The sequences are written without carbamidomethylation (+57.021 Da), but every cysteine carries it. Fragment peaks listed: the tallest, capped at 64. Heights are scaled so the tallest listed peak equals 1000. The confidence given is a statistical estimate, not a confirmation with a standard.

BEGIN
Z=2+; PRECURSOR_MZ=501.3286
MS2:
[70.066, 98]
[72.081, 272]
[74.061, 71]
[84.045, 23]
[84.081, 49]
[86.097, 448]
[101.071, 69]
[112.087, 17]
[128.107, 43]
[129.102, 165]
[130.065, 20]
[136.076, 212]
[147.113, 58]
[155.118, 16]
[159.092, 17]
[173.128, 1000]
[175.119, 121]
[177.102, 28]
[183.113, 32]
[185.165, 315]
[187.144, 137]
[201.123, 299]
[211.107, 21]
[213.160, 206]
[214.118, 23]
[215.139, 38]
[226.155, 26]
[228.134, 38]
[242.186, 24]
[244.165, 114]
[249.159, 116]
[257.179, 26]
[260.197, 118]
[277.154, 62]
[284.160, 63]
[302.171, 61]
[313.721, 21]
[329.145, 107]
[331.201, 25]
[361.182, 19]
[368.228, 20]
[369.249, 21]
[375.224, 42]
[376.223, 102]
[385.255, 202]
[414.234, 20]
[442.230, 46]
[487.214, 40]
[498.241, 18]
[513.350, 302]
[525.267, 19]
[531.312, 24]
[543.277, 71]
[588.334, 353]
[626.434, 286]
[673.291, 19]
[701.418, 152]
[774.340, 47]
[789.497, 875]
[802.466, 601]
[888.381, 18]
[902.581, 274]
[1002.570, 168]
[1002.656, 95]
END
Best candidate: VLYIKPLR
Confidence in the match: almost certain
Modifications: none
Formula: C49H84N12O10
Precursor error: -0.7 ppm
Intensity explained: 48%
From protein: NADH-quinone oxidoreductase subunit C (nuoC, A0A060HQG4)
Location: 89-96
Neutral mass: 1000.643 Da
Residues the ladder does not order: P6-L7
Assigned peaks:
70.066  imm P
72.081  imm V
84.081  imm K-NH3
86.097  imm L/I
112.087  imm R-NH3
136.076  imm Y
175.119  y1
185.165  a2
213.160  b2
226.155  internal-KP
242.186  internal-IK
249.159  internal-LY-CO
257.179  y4++
277.154  internal-LY
313.721  y5++
368.228  y3-NH3
376.223  b3
385.255  y3
513.350  y4
626.434  y5
789.497  y6
902.581  y7

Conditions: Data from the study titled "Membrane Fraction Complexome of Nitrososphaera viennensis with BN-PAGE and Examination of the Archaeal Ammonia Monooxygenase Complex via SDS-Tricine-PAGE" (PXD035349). The sample material stems from Nitrososphaera viennensis EN76. Conditions of this sample: strain: EN76; material: membrane fraction; medium: freshwater medium with ammonium chloride and pyruvate; setting: continuous bioreactor culture; extract: n-dodecyl-beta-D-maltoside solubilised membrane proteins, gel bands. enzyme=trypsin. Measured on Q Exactive HF. Multiply charged fragments may be listed at their singly charged m/z, since the data were charge-deconvoluted.